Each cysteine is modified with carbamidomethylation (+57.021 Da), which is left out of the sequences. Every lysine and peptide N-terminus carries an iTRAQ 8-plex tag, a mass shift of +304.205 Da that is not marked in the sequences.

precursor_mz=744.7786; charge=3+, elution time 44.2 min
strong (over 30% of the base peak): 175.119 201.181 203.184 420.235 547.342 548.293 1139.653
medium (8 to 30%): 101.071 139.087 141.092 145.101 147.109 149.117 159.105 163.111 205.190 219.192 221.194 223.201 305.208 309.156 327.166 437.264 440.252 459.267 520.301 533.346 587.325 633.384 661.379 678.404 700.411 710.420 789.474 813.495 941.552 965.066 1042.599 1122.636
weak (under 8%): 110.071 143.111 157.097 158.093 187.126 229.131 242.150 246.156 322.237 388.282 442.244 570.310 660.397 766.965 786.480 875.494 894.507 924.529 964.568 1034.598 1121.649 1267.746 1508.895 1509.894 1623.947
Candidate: DQLKPTQLLQNVAR
Match probability: 0.99
Modifications: only the fixed ones; Precursor mass error: -3.2 ppm; Bonds covered: 12 of 13; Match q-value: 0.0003; Protein's organism: Capra hircus; Precursor neutral mass: 2231.314 Da; Order taken from the database: N11-V12
Peak labels:
101.07  Q immonium
158.09  y1-17
175.12  y1
229.13  y2-17
242.15  int QL
246.16  y2
309.16  int PTQ-18
327.17  int PTQ
420.24  b1
440.25  int PTQL
442.24  y4-17
459.27  y4
520.30  a2
547.34  b4(2+)
548.29  b2
587.33  y5
633.38  a3
661.38  b3
700.41  y6
710.42  b7(2+)
766.97  b8(2+)
786.48  y11(2+)
813.50  y7
924.53  y8-17
941.55  y8
1042.60  y9
1121.65  y10-18
1122.64  y10-17
1139.65  y10

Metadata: Biological source: Capra hircus. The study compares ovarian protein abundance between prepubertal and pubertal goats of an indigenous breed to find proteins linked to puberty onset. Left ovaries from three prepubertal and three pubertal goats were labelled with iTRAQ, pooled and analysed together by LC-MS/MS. Sample conditions: strain: Anhui white goat; material: ovary; itraq mix: prepubertal and pubertal ovaries. Proteins were subjected to digestion with trypsin. The mass spectrometer was Q Exactive HF.